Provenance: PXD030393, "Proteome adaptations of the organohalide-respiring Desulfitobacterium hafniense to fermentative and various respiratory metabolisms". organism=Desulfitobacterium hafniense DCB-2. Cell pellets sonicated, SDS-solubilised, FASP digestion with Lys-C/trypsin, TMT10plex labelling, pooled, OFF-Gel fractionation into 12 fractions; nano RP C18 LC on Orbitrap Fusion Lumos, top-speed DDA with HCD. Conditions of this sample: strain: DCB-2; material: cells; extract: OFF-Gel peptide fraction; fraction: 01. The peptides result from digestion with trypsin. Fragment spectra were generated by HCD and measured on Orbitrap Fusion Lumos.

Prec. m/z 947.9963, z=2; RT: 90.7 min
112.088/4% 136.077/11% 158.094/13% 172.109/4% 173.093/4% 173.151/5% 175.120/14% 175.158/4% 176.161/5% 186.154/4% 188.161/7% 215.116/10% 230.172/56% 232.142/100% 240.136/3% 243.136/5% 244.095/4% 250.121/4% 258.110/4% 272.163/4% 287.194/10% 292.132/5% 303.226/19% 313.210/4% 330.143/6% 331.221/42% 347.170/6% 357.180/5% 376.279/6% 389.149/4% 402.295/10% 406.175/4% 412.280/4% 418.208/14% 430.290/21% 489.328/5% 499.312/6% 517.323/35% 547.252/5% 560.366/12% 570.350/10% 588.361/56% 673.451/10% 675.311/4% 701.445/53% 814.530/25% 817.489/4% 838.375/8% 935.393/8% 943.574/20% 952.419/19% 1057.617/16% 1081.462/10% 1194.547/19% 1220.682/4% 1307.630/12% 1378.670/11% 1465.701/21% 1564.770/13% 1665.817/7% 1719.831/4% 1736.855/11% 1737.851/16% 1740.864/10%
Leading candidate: [TMT6plex]-TVSAILENYQEADGR - 0.99
Molecular formula: C78[13C]4H132N21[15N]O29; Theoretical neutral mass: 1893.9635 Da; Matched intensity: 86%; Neutral mass: 1893.978 Da; Order not fixed by the main ion series: none
Peak annotations:
112.088/4%[Imm-R-NH3] 136.077/11%[Imm-Y] 158.094/13%[y1-NH3] 172.109/4%[?] 173.093/4%[?] 173.151/5%[?] 175.120/14%[y1] 175.158/4%[?] 176.161/5%[?] 186.154/4%[?] 188.161/7%[?] 215.116/10%[y2-NH3] 230.172/56%[intact tag] 232.142/100%[y2] 240.136/3%[?] 243.136/5%[int(LE)] 244.095/4%[int(EN)] 250.121/4%[?] 258.110/4%[int(QE)] 272.163/4%[int(SAI)] 287.194/10%[?] 292.132/5%[int(YQ)] 303.226/19%[a1] 313.210/4%[?] 330.143/6%[y3-NH3] 331.221/42%[b1] 347.170/6%[y3] 357.180/5%[int(LEN)] 376.279/6%[?] 389.149/4%[?] 402.295/10%[a2] 406.175/4%[int(NYQ)] 412.280/4%[b2-H2O] 418.208/14%[y4] 430.290/21%[b2] 489.328/5%[a3] 499.312/6%[b3-H2O] 517.323/35%[b3] 547.252/5%[y5] 560.366/12%[a4] 570.350/10%[b4-H2O] 588.361/56%[b4] 673.451/10%[a5] 675.311/4%[y6] 701.445/53%[b5] 814.530/25%[b6] 817.489/4%[?] 838.375/8%[y7] 935.393/8%[y8-NH3] 943.574/20%[b7] 952.419/19%[y8] 1057.617/16%[b8] 1081.462/10%[y9] 1194.547/19%[y10] 1220.682/4%[b9] 1307.630/12%[y11] 1378.670/11%[y12] 1465.701/21%[y13] 1564.770/13%[y14] 1665.817/7%[?] 1719.831/4%[?] 1736.855/11%[?] 1737.851/16%[?] 1740.864/10%[?]